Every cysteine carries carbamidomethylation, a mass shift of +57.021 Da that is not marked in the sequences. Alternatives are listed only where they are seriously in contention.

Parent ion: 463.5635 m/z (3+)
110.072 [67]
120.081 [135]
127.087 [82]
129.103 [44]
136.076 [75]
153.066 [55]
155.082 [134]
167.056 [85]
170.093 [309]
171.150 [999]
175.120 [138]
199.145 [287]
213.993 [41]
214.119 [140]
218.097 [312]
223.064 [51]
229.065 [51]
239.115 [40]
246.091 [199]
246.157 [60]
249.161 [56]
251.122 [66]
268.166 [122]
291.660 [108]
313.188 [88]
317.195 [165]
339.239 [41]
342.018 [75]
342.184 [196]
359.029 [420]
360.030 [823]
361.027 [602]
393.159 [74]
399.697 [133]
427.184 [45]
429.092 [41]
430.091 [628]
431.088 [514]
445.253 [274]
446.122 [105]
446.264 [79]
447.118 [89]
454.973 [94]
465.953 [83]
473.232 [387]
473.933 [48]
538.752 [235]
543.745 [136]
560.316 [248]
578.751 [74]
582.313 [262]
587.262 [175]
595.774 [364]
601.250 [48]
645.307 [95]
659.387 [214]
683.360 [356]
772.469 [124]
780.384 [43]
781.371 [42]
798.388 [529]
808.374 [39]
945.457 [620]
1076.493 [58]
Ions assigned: 175.120 = y1; 246.157 = y2; 317.195 = y3; 445.253 = y4; 582.313 = y5; 291.660 = y5 2+; 683.360 = y6; 342.184 = y6 2+; 798.388 = y7; 399.697 = y7 2+; 945.457 = y8; 473.232 = y8 2+; 1076.493 = y9; 538.752 = y9 2+; 595.774 = y10 2+; 645.307 = y11 2+; 199.145 = b2; 313.188 = b3; 780.384 = y7-H2O; 587.262 = y10-NH3 2+; 171.150 = a2; 214.119 = internal-VN; 218.097 = internal-NM-CO; 239.115 = internal-TH; 246.091 = internal-NM; 393.159 = internal-NMF; 110.072 = imm. H; 120.081 = imm. F
Top candidate: VVNMFDTHQAAR
Reliability: 0.99
Modified residues: none | Precursor mass error: +1.4 ppm | Matched intensity: 53% | Protein: Exosome complex component 10 (EXOSC10, Q01780) | Stretches of unproven order: none

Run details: The sample is from Homo sapiens. Peptides were fragmented with HCD.